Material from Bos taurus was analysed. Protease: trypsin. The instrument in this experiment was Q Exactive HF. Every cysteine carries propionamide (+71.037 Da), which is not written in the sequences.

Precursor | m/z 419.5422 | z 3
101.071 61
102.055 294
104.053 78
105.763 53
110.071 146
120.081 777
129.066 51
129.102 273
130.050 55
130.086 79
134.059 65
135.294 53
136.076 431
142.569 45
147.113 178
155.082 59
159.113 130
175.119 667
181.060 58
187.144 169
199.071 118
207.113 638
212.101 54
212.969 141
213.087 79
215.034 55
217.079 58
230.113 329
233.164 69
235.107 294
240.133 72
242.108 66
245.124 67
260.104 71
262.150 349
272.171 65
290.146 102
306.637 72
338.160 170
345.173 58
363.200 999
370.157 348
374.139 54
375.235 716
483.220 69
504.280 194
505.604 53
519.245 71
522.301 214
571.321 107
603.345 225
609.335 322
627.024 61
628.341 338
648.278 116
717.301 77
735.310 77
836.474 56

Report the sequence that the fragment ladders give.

Taking the precursor at m/z 419.5422 with its charge of 3+, we get a neutral mass of 1255.605 Da.

y series, C-terminal residue first, counted from water plus a proton (19.018):
y1 175.119: +156.101 = R
y2 262.150: +87.031 = S
y3 375.235: +113.085 = L/I
y4 522.301: +147.066 = F
y5 609.335: +87.034 = S
Last y -> MH+ (whole peptide): 647.28 = an unresolved gap

b series, N-terminal end first, starting from the mass of a proton (1.007):
b? 345.173: +344.166 = an unresolved gap
b? 519.245: +174.072 = tentatively S + S
b? 648.278: +129.033 = E
b? 735.310: +87.032 = S

These singly charged ions give only part of the sequence: [344.166][174.072]ESFLSR. Read L as L or I.

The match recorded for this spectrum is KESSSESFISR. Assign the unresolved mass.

- KES: calculated 344.170, observed 344.166
- SS: calculated 174.064, observed 174.072
Calculated mass 1255.604 Da; observed 1255.605 Da.

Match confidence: 99%
Marked peaks: immonium E 102.055; immonium F 120.081; y1 175.119; b2-H2O 240.133; y2-NH3 245.124; y2 262.150; b3 345.173; y3 375.235; b5 519.245; y4 522.301; y5 609.335; b6 648.278; b7-H2O 717.301; b7 735.310